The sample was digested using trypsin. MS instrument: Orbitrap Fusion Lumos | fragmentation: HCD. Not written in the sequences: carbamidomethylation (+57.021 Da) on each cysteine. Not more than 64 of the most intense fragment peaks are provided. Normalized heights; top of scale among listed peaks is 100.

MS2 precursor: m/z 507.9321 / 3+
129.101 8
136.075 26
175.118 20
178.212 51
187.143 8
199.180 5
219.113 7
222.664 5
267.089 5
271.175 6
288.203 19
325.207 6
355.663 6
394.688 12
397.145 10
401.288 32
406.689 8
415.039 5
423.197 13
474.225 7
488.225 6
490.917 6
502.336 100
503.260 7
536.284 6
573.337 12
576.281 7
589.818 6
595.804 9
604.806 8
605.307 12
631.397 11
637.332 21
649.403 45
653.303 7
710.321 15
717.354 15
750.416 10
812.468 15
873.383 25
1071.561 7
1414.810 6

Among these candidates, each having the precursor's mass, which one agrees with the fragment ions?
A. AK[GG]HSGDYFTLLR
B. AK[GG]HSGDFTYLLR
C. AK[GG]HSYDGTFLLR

Candidate A. Compare the matched b and y ions: 13 for A, 9 for B and 9 for C.

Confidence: 99%
Annotated peaks:
  502.336 y4
  649.403 y5
  401.288 y3
  136.075 Y immonium
  873.383 b7
  175.118 y1
  288.203 y2
  717.354 y11-NH3++
  710.321 b6
  812.468 y6
  631.397 y5-H2O
  397.145 int HSGD
  595.804 y10-H2O++
  604.806 y10++
  1071.561 y9
  536.284 y9++
  355.663 b6++
  325.207 y5++
  271.175 y2-NH3